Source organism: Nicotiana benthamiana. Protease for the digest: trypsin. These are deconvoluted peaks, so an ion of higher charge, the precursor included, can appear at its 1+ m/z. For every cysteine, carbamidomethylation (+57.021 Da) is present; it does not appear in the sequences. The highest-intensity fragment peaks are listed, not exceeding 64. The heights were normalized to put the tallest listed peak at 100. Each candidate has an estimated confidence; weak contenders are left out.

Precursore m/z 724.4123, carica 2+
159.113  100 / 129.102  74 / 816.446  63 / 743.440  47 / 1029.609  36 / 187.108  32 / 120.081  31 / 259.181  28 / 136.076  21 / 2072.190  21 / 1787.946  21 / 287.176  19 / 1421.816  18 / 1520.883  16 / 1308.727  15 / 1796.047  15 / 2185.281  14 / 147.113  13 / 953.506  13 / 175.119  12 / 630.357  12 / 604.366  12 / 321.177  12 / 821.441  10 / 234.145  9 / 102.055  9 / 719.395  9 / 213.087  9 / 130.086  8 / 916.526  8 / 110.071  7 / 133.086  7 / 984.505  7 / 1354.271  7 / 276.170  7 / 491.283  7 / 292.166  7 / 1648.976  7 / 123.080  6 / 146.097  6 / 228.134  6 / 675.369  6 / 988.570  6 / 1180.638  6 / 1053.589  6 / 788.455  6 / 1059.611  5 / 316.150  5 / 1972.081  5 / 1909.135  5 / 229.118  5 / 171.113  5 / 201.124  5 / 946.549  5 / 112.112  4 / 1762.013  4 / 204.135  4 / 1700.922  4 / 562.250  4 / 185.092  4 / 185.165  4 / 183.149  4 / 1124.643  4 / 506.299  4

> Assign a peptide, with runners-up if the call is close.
{"IGFAASLLGEAITGK": "secure"}

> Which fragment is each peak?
[(102.06, "Imm-E"), (120.08, "Imm-F"), (129.10, "y1-H2O"), (130.09, "y1-NH3"), (147.11, "y1"), (171.11, "b2"), (187.11, "y2-NH3"), (204.14, "y2"), (287.18, "y3-H2O"), (630.36, "y13-H2O++"), (675.37, "y7"), (788.46, "y8"), (988.57, "y10"), (1059.61, "y11")]